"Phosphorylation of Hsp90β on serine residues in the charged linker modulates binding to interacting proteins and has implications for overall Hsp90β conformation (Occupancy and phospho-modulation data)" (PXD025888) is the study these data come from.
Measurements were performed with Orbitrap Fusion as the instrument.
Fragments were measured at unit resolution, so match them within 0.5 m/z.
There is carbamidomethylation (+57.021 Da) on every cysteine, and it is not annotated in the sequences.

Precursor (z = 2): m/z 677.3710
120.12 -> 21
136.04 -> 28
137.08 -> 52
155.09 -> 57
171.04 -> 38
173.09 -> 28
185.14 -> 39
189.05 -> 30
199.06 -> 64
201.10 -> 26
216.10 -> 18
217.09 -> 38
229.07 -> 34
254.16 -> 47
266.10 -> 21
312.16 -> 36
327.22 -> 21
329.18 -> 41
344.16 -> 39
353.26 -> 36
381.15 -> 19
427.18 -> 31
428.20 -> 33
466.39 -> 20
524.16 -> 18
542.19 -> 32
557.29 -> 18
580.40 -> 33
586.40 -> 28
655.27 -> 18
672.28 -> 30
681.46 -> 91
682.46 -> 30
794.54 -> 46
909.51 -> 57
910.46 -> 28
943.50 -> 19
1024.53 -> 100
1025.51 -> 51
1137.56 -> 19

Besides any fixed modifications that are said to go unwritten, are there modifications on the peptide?
Yes. Present: a heavy SILAC label on K12.

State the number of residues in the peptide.
12 amino acid residues.

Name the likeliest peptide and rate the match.
ESLDDLTNLVVK[Label:13C(6)15N(2)] (99%)

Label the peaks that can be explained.
137.08 (y1-H2O) | 155.09 (y1) | 189.05 (a2) | 199.06 (b2-H2O) | 217.09 (b2) | 254.16 (y2) | 312.16 (b3-H2O) | 353.26 (y3) | 427.18 (b4-H2O) | 466.39 (y4) | 542.19 (b5-H2O) | 580.40 (y5) | 655.27 (b6-H2O) | 681.46 (y6) | 682.46 (y6 M+1) | 794.54 (y7) | 909.51 (y8) | 910.46 (y8 M+1) | 1024.53 (y9) | 1025.51 (y9 M+1) | 1137.56 (y10)

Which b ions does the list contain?
b2.

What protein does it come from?
Insulin-degrading enzyme (IDE, P14735), residues 262 to 273.

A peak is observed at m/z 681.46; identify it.
m/z 681.46 is labelled y6, which refers to the last 6 residues (TNLVVK), charge 1+.

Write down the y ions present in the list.
y1, y2, y3, y4, y5, y6, y7, y8, y9 and y10.